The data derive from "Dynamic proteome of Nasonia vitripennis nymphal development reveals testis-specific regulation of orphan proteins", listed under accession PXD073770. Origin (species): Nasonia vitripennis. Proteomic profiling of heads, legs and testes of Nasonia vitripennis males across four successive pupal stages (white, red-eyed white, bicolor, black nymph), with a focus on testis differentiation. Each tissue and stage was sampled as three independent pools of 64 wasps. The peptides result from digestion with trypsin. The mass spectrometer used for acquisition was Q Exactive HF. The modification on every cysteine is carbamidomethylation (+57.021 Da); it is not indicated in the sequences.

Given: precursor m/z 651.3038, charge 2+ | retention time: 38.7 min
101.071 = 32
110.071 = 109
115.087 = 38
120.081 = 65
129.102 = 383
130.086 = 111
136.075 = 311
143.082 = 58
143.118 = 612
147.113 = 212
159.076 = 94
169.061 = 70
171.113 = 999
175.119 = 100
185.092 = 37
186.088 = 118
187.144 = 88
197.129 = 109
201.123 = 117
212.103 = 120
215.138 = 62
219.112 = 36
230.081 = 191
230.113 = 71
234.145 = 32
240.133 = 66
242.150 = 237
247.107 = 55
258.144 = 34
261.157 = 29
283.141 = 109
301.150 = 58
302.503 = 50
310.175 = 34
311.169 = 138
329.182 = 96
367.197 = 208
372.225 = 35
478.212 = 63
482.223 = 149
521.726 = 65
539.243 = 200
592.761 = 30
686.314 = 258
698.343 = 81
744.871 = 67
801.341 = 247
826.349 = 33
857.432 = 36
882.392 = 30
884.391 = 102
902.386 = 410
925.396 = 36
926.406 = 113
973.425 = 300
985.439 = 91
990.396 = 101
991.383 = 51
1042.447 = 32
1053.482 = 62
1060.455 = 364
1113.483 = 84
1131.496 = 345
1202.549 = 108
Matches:
1) VAASATDFGN(+0.98)GYK	99%
Modified residues: deamidation on N10; Formula: C57H84N14O21; Calculated monoisotopic mass: 1300.5935 Da; Protein's organism: Nasonia vitripennis; Measured neutral mass: 1300.593 Da
Labelled peaks: 171.113 (b2); 143.118 (a2); 902.386 (y8); 129.102 (y1-H2O); 1060.455 (y10); 1131.496 (y11); 136.075 (imm Y); 973.425 (y9); 686.314 (y6); 801.341 (y7); 242.150 (b3); 147.113 (y1); 367.197 (y3); 539.243 (y5); 482.223 (y4); 311.169 (b4-H2O); 212.103 (AAS-H2O internal); 130.086 (y1-NH3); 329.182 (b4); 159.076 (AS internal); 1113.483 (y11-H2O); 230.113 (AAS internal); 120.081 (imm F); 521.726 (y10-H2O++); 478.212 (y9-H2O++); 301.150 (AASA internal); 143.082 (AA internal); 115.087 (AA-CO internal); 310.175 (y2); 1042.447 (y10-H2O); 592.761 (y12-H2O++)